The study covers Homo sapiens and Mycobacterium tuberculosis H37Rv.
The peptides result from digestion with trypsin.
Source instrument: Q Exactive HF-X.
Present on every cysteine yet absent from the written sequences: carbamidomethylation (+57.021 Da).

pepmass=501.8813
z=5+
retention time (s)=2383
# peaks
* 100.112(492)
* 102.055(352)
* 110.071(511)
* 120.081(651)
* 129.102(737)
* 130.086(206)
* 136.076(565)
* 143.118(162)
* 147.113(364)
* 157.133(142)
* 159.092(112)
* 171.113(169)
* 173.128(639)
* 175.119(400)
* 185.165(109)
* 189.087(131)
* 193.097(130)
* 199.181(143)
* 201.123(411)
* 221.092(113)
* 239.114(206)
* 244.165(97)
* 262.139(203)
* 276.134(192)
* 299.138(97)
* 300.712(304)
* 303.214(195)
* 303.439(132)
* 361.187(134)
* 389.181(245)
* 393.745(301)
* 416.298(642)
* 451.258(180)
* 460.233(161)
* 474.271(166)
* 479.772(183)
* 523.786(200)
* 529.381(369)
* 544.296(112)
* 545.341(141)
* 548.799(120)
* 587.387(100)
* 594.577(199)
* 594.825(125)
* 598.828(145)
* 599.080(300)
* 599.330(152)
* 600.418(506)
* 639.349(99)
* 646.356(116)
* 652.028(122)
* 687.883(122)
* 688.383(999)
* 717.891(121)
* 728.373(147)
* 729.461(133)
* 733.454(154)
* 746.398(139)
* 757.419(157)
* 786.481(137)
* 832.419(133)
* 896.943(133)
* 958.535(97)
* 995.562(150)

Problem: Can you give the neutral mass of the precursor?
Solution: By the relation M = (m/z − 1.00728) × 5, M is 2504.370 Da.

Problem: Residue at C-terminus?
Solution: That is arginine (R).

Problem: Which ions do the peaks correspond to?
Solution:
y1: 175.119
y2: 303.214
y3: 416.298
y4: 529.381
y5: 600.418
y5 2+: 300.712
y6: 729.461
y7: 786.481
y7 2+: 393.745
y8 2+: 451.258
y9: 958.535
y9 2+: 479.772
y18 3+: 652.028
b2: 201.123
b6: 639.349
a2: 173.128
Imm-E: 102.055
Imm-H: 110.071

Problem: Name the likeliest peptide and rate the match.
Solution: ISLTHSLTRVPINDGN[Deamidated]GEAILKR, probability 98%

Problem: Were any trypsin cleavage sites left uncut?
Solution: Total missed: 2 (after R9 and K22).

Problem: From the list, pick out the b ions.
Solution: b2 and b6.

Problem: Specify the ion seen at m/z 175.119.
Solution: m/z 175.119 is identified as y1, representing the last residue (R), charge 1+.